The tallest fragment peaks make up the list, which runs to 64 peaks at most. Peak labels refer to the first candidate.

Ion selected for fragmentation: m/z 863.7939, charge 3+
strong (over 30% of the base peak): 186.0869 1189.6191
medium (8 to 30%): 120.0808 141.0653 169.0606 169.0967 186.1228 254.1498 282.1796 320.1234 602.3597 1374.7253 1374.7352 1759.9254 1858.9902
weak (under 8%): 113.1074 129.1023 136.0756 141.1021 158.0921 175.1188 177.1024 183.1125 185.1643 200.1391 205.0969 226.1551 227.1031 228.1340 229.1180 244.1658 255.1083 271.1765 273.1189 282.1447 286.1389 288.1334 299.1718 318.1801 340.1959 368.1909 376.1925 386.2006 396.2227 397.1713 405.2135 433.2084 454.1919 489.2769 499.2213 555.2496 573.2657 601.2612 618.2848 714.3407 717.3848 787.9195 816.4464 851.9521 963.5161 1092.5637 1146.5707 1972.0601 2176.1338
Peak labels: 175.1188 = y1 +R; 376.1925 = y3 +NS; 489.2769 = y4 +I; 602.3597 = y5 +I; 717.3848 = y6 +D; 816.4464 = y7 +V; 963.5161 = y8 +F; 1092.5637 = y9 +E; 1189.6191 = y10 +P; 1374.7352 = y11 +K(+57.02); 787.9195 = y13^2+ +SL; 851.9521 = y15^2+ +GA; 1759.9254 = y16 +G; 1858.9902 = y17 +V; 1972.0601 = y18 +L; 2176.1338 = y20 +GF; 186.0869 = b2 +AN; 299.1718 = b3 +I; 618.2848 = b6 +DGF; 169.0606 = b2-17; 282.1447 = b3-17; 397.1713 = b4-17; 454.1919 = b5-17; 601.2612 = b6-17; 714.3407 = b7-17; 158.0921 = a2; 271.1765 = a3; 177.1024 = int. GF-28; 200.1391 = int. NI-28; 205.0969 = int. GF; 227.1031 = int. PE; 228.1340 = int. NI; 229.1180 = int. ID; 273.1189 = int. GGAS; 286.1389 = int. IDG; 318.1801 = int. GFL; 320.1234 = int. DGF; 433.2084 = int. IDGF; 120.0808 = immonium F
Peptide call: ANIDGFLVGGASLK(+57.02)PEFVDIINSR (prob. 0.90)
Mods: carbamidomethylation on K14; Molecular formula: C116H185N31O36; Error: +0.0 ppm; Precursor neutral mass: 2588.360 Da

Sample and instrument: The sample comes from Saccharomycopsis capsularis. Experimental condition: strain: Y-17639; genotype: wild type; material: cells; medium: YM agar; time: 24 days; condition: sporulation. For digestion, trypsin was used. Acquisition was done on Q Exactive. Charge deconvolution was applied to those fragments whose charge was readable.